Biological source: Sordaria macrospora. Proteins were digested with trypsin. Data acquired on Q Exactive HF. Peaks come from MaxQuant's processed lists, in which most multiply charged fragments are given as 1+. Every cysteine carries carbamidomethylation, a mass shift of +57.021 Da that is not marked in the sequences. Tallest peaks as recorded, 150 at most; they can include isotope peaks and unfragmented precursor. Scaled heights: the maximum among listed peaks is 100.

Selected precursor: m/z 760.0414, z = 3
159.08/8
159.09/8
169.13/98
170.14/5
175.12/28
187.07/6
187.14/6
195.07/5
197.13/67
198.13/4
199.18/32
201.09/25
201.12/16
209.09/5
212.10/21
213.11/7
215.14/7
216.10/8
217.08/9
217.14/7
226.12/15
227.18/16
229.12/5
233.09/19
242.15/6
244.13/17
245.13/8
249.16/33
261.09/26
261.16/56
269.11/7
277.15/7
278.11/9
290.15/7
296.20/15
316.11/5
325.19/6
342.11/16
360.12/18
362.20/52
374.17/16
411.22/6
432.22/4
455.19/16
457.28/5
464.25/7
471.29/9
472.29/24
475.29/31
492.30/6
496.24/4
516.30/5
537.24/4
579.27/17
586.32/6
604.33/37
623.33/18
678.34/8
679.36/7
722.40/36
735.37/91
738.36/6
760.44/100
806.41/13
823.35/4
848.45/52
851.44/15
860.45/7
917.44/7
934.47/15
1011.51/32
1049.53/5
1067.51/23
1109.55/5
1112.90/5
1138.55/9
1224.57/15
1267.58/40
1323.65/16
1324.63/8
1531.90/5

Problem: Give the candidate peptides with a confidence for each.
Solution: ILQHMVETDAEYIMELTNK
Posterior probability: 0.99

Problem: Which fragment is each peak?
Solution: 735.37 [y6], 197.13 [int(LT-H2O)], 261.16 [y2], 362.20 [y3], 848.45 [y7], 1267.58 [b11], 604.33 [y5], 722.40 [b6], 249.16 [int(YI-CO)], 199.18 [a2], 1011.51 [y8], 475.29 [y4], 261.09 [int(ME)], 201.09 [int(AE)], 1067.51 [b9], 233.09 [int(ME-CO)], 623.33 [b5], 244.13 [y2-NH3], 201.12 [int(VE-CO)], 374.17 [int(IME)], 227.18 [b2], 934.47 [b8-H2O], 851.44 [b7], 217.08 [int(TD)], 1138.55 [b10], 245.13 [int(IM)], 159.08 [int(DA-CO)], 216.10 [int(TN)], 269.11 [int(HM)], 215.14 [int(LT)], 277.15 [int(YI)], 217.14 [int(IM-CO)], 492.30 [b4], 187.07 [int(DA)], 187.14 [int(LT-CO)], 242.15 [int(LQ)], 586.32 [y5-H2O], 316.11 [int(DAE)], 457.28 [y4-H2O], 229.12 [int(VE)], 537.24 [int(EYIM)]